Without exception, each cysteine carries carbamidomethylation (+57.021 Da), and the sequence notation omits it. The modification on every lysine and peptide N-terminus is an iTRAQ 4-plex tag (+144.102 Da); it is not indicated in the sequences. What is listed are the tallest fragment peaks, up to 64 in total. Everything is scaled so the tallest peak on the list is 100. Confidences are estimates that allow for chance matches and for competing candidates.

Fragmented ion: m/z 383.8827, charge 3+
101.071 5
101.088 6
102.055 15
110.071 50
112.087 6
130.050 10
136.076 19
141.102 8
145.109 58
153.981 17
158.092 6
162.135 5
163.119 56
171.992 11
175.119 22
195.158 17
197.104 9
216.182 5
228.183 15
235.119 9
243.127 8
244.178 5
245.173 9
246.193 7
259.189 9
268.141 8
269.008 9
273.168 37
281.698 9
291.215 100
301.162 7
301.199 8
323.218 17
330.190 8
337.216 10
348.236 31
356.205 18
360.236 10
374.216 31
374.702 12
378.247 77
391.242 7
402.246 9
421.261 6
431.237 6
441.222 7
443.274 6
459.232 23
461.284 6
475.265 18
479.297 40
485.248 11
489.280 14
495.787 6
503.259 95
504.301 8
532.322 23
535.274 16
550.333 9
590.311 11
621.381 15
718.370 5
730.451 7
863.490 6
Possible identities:
- QTEPATSK (confidence 99%)
Calculated mass: 1148.6281 Da | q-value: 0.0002 | Source protein: Beta-defensin 22 (Defb22, Q8BVC1) | Species: Mus musculus | Measured neutral mass: 1148.626 Da
Annotation:
- 101.071: imm(Q)
- 102.055: imm(E)
- 145.109: whole tag
- 245.173: a1
- 273.168: b1
- 291.215: y1
- 356.205: b2-H2O
- 360.236: y2-H2O
- 374.216: b2
- 378.247: y2
- 461.284: y3-H2O
- 475.265: a3
- 479.297: y3
- 485.248: b3-H2O
- 503.259: b3
- 532.322: y4-H2O
- 550.333: y4

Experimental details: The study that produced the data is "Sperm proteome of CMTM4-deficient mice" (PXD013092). This one is from Mus musculus. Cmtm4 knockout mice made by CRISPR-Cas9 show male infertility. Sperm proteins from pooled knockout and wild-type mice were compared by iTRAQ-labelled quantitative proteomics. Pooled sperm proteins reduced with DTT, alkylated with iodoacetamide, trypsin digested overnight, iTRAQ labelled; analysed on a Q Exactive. The proteins underwent trypsin digestion. Instrument used: Q Exactive.